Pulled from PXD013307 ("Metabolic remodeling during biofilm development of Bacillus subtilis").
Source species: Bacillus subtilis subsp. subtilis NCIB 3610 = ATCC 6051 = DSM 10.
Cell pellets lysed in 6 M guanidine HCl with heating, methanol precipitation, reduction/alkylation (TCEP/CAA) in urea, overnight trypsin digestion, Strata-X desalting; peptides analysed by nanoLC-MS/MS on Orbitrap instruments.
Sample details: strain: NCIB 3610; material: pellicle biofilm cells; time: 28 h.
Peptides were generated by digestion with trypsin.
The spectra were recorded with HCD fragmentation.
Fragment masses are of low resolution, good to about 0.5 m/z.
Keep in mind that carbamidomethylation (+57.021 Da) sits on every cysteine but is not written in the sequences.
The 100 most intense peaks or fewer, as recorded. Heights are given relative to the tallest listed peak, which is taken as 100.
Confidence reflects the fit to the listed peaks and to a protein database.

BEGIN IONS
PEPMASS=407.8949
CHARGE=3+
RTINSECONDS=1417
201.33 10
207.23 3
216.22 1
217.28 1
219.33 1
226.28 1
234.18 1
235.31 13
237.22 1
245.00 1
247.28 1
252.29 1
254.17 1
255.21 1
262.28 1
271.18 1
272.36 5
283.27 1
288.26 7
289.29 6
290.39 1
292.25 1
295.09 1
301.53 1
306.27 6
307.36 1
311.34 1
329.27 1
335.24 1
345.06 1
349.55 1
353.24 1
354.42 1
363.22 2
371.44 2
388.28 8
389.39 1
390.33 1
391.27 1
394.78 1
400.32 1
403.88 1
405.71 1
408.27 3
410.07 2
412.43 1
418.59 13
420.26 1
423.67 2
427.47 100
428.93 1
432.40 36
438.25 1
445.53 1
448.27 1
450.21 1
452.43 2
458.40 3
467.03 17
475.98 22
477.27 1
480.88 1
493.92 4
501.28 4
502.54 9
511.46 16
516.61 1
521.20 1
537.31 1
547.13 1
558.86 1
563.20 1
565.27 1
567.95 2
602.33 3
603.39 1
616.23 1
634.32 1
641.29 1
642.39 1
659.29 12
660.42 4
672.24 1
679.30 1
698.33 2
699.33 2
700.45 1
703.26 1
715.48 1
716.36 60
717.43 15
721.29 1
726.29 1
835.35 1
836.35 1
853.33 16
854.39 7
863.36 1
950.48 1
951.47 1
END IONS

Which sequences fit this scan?
SLAPHGGTLVNR (prob. 0.99)

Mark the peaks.
427.47 y8^2, 716.36 y7, 475.98 y9^2, 467.03 y9-H2O^2 or b10^2, 853.33 y8, 511.46 y10^2, 717.43 y7 iso1, 418.59 y8-H2O^2 or y8-NH3^2, 659.29 y6, 201.33 b2, 502.54 y10-H2O^2, 388.28 y3, 854.39 y8 iso1, 272.36 b3, 501.28 y4, 660.42 y6 iso1, 458.40 b10-H2O^2, 698.33 y7-H2O, 389.39 y3 iso1